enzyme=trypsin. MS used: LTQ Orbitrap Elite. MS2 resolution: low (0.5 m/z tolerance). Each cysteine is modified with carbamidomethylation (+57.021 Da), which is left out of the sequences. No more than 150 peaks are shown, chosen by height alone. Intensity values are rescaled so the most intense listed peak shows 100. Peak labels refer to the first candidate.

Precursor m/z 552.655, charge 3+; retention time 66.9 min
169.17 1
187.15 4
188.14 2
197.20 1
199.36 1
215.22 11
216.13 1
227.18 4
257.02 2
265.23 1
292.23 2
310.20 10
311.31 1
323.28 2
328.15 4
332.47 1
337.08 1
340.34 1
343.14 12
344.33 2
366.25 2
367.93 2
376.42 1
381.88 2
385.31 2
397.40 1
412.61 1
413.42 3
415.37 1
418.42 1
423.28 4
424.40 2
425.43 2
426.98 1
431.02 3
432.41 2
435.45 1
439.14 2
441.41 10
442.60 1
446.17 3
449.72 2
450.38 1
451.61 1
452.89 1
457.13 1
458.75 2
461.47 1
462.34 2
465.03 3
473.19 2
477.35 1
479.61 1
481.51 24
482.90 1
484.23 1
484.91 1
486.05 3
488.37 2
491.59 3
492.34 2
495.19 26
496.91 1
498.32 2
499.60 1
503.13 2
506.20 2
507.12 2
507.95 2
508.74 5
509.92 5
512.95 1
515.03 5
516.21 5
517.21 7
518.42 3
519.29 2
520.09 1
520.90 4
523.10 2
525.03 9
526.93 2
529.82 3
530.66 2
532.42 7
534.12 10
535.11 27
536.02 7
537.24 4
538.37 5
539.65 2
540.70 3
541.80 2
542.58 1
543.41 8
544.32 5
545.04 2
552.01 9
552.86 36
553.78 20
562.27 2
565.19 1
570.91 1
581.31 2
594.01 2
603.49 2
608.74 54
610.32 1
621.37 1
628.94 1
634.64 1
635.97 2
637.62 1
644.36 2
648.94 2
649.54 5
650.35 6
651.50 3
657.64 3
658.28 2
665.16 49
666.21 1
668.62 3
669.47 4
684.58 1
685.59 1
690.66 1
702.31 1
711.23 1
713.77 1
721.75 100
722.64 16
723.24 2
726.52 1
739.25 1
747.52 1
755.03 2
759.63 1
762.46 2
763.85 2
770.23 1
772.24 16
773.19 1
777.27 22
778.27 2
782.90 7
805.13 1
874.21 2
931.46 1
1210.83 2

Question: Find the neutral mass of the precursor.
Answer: Using (m/z − 1.00728) × 3, the mass is 1654.943 Da.

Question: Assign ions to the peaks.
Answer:
343.14 y3
495.19 y9 2+
608.74 y11 2+
665.16 y12 2+
721.75 y13 2+
481.51 y13 3+
772.24 y14 2+
215.22 b2
328.15 b3
441.41 b4
668.62 b6
310.20 b3-H2O
423.28 b4-H2O
538.37 b5-NH3
187.15 a2
442.60 b4 13C

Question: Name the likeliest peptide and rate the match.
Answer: LTIINLPSFKADPAR
Estimated confidence: confident
Close rivals: none

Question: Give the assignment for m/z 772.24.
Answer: The ion y14 2+ accounts for m/z 772.24: the last 14 residues (TIINLPSFKADPAR), charge 2+.